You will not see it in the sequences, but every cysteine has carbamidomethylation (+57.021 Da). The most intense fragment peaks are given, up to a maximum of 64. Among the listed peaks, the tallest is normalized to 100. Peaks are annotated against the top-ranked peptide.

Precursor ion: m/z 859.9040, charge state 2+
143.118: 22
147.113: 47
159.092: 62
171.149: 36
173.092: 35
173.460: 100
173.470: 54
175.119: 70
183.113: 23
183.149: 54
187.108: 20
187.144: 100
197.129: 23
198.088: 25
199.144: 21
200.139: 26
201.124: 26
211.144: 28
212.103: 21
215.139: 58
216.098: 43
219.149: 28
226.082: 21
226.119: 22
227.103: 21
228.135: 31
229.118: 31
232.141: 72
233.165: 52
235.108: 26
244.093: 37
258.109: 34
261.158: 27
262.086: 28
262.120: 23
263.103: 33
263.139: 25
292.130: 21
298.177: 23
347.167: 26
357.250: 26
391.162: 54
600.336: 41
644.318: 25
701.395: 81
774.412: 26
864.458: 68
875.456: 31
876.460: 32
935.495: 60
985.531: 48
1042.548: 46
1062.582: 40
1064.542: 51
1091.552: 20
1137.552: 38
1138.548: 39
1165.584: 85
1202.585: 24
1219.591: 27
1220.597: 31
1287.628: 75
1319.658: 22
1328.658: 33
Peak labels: 175.12 -> y1 +R, 232.14 -> y2 +G, 347.17 -> y3 +D, 701.40 -> y7, 864.46 -> y8 +Y, 935.50 -> y9 +A, 1064.54 -> y10 +E, 1165.58 -> y11 +T, 1328.66 -> y12 +Y, 263.10 -> b2 +FD, 391.16 -> b3 +Q, 235.11 -> a2, 292.13 -> int(AYG)
Putative peptide: FDQYTEAYGALLDGR, very high
Elemental formula: C77H111N19O26; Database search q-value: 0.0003; Neutral mass: 1717.793 Da; Residues the ladder does not order: F1-D2, G9-L12

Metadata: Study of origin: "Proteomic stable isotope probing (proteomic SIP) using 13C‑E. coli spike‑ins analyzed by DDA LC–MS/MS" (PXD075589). Experimental condition: organism: mouse gut microbiome with Escherichia coli spike-in; material: feces peptides spiked with E. coli peptides; treatment: 13C-labeled E. coli peptide spike-in; dose: 2 atom% 13C. Digestion protease: trypsin. The peptide ions were fragmented by HCD; the mass spectrometer was Orbitrap Fusion.